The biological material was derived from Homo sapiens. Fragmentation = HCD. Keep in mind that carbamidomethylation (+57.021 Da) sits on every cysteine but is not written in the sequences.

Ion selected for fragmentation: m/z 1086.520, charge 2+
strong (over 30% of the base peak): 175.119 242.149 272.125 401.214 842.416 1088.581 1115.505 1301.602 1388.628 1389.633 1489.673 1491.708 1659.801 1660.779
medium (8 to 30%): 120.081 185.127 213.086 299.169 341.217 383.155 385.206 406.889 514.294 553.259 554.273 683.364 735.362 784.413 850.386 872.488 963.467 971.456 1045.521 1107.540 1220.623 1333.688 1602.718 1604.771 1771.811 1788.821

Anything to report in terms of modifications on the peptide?
Yes: deamidation on N1.

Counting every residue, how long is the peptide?
Peptide length = 20 residues.

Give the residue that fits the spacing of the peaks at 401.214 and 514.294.
That is a gap of 113.080, so it matches leucine or isoleucine (L/I) (residue mass 113.084).

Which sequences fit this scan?
N[Deamidated]GVLQGITSWGSEPCALPER (prob. 0.99)

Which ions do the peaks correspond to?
[(175.119, "y1"), (185.127, "int(AL)"), (242.149, "int(LQ)"), (272.125, "b3"), (299.169, "int(LQG)"), (341.217, "int(VLQ)"), (385.206, "b4"), (401.214, "y3"), (514.294, "y4"), (553.259, "b6-17"), (683.364, "b7"), (784.413, "b8"), (842.416, "y7"), (971.456, "y8"), (1115.505, "y10"), (1301.602, "y11"), (1388.628, "y12"), (1389.633, "y12 13C"), (1489.673, "y13"), (1659.801, "y15"), (1771.811, "b17")]